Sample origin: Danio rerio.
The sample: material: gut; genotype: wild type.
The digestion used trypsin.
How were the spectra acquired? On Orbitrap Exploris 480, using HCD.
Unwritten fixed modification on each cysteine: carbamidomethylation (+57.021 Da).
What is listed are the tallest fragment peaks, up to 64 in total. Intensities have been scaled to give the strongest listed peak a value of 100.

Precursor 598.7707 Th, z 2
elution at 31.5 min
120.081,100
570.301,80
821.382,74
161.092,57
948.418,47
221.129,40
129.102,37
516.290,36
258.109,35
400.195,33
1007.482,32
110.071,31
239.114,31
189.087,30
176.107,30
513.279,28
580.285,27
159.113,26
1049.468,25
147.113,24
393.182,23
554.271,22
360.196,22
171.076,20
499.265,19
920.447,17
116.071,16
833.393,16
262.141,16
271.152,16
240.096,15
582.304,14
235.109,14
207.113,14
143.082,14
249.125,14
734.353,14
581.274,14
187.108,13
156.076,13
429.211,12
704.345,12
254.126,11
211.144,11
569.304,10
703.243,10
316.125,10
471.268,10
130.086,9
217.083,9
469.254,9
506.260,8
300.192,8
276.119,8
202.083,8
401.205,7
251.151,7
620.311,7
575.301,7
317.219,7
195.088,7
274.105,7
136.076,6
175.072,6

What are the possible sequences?
FTDEEEEAVK
Match probability: 99%

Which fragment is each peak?
147.11,y1
317.22,y3
575.30,y5
704.35,y6
833.39,y7
948.42,y8
1049.47,y9
249.13,b2
129.10,y1-H2O
130.09,y1-NH3
300.19,y3-NH3
221.13,a2
120.08,immonium F
Probably mixed in: TSSVSNNIMDK (2+), giving b2 189.09, y2 262.14, b3 276.12, y3 393.18, y5 620.31, y6 734.35, y7 821.38, y8 920.45, y9 1007.48